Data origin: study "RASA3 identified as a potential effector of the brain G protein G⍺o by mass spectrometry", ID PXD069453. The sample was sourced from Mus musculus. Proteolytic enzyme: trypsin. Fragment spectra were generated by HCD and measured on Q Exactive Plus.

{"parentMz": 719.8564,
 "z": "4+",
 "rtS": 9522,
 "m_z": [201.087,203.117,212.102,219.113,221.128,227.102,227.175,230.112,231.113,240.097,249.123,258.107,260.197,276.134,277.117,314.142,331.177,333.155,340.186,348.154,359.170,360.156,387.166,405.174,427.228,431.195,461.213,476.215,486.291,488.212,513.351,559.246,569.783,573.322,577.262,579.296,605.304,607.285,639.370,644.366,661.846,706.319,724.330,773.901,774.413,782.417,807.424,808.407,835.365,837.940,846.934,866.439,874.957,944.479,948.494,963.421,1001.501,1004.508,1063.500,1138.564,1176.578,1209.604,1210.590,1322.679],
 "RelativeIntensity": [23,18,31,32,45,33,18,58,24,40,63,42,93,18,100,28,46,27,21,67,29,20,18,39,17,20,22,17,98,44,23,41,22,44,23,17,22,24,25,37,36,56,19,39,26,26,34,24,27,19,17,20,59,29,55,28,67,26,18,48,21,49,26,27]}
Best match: AGTFQ[Deamidated]AFEQFGQQLLAHGHYASPEIK, 0.95
Mods: deamidation on Q5
Elemental formula: C132H190N34O39
Intensity explained: 83%
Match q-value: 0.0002
Source protein: Spectrin alpha chain, non-erythrocytic 1 (Sptan1, P16546)
Residues: 1392-1417
Residues the ladder does not order: A1-T3, F4-A6, E8-Q9, G11-Q12, Q13-L14, P23-E24, I25-K26
Marked peaks:
  201.087 int. Q[Deamidated]A
  212.102 b3-H2O
  219.113 int. AF
  221.128 int. TF-CO
  227.102 int. PE
  227.175 int. LL
  230.112 b3
  231.113 int. TF-H2O
  240.097 int. EQ-H2O
  249.123 int. TF
  258.107 int. EQ
  260.197 y2
  276.134 int. QF
  277.117 int. FQ[Deamidated]
  333.155 int. QFG
  340.186 int. PEI
  348.154 int. FQ[Deamidated]A
  359.170 b4-H2O
  387.166 int. FEQ-H2O
  405.174 int. FEQ
  427.228 int. GQQL
  461.213 int. QFGQ
  476.215 int. AFEQ
  486.291 y4
  488.212 b5-H2O
  559.246 b6-H2O
  569.783 y10++
  573.322 y5
  577.262 b6
  605.304 y11++
  644.366 y6
  661.846 y12++
  706.319 b7-H2O
  724.330 b7
  773.901 y14-NH3++
  782.417 y14++
  807.424 y7
  835.365 b8-H2O
  837.940 y15-NH3++
  866.439 y16-NH3++
  874.957 y16++
  944.479 y8
  948.494 y17++
  963.421 b9-H2O
  1001.501 y9
  1138.564 y10
  1209.604 y11
  1322.679 y12